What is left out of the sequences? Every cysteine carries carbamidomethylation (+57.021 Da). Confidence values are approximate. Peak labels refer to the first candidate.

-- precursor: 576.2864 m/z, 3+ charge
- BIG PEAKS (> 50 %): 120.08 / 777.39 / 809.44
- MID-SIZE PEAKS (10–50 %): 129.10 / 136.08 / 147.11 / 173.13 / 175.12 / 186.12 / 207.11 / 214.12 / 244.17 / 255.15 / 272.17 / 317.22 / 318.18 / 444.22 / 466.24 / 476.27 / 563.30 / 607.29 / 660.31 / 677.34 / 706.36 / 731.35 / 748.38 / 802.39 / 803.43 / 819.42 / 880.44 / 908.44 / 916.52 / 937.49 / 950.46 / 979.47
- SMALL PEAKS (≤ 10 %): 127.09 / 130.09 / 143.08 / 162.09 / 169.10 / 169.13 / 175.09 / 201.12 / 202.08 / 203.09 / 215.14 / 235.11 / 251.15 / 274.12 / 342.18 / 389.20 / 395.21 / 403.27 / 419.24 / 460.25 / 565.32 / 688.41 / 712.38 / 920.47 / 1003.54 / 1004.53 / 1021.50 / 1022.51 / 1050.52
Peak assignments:
175.12: y1
272.17: y2
419.24: y3
476.27: y4
563.30: y5
677.34: y6
748.38: y7
819.42: y8
950.46: y9
1021.50: y10
444.22: b4
607.29: b5
706.36: b6
777.39: b7
389.20: b7^2+
908.44: b8
979.47: b9
1050.52: b10
255.15: y2-NH3
660.31: y6-NH3
731.35: y7-NH3
802.39: y8-NH3
880.44: a8
1022.51: a10
143.08: int(AA)
175.09: int(AM-CO)
202.08: int(NS)
203.09: int(AM)
274.12: int(AMA)
120.08: imm. F
136.08: imm. Y
Ranking:
1) SRAEYVAMAANSGFPR (99%)
Modifications: none; Calculated mass: 1725.8257 Da; Explained intensity: 63%; Cleavages seen: 12 of 15; Species: Arabidopsis thaliana; Observed mass: 1725.837 Da; Order not shown by the fragments: S1-E4

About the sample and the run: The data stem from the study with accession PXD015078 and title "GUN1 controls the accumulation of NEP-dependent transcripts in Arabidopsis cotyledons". The sample was prepared from Arabidopsis thaliana. Recorded for this sample: strain: Col-0; genotype: wild type; material: seedlings (cotyledons); treatment: lincomycin; time: 6 days after sowing; extract: soluble protein fraction. Digestion enzyme: trypsin. The instrument in this experiment was Q Exactive.